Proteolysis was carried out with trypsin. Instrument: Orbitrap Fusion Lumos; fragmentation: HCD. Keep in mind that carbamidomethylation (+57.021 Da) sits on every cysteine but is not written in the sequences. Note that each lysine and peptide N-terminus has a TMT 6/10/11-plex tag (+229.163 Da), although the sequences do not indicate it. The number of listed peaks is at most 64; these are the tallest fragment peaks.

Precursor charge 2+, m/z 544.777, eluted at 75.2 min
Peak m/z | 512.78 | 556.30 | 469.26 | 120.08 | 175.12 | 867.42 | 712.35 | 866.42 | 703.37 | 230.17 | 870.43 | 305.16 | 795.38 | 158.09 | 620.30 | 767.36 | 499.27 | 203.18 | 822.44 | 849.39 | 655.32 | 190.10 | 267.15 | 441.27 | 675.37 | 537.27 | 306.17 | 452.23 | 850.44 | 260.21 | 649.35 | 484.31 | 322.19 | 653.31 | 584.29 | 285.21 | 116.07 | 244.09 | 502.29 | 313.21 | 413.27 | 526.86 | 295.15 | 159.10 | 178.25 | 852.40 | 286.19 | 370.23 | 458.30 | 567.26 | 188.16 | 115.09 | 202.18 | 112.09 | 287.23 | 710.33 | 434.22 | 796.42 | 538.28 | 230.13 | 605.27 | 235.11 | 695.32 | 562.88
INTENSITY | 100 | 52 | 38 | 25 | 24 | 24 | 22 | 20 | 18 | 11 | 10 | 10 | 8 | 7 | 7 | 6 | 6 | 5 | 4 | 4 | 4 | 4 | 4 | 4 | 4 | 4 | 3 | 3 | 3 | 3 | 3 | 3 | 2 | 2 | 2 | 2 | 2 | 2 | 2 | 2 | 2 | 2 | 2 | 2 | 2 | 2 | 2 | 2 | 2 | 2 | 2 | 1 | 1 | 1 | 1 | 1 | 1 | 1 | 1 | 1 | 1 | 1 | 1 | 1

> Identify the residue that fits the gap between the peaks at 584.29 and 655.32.
The gap amounts to 71.03; the matching residue is alanine (A) at residue mass 71.04.

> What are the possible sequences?
1) M(ox)GADFFR (prob. 99%)

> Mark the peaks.
imm(R-17) 112.09 | imm(F) 120.08 | y1-17 158.09 | y1 175.12 | whole tag 230.17 | GAD internal 244.09 | y2-17 305.16 | y2 322.19 | b2-64 370.23 | b3-64 441.27 | y3-17 452.23 | y3 469.26 | prec-64^2+ 512.78 | b4-64 556.30 | y4-17 567.26 | y4 584.29 | b4 620.30 | y5 655.32 | y6-17 695.32 | b5-64 703.37 | y6 712.35 | b6-64 850.44

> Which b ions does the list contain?
b4.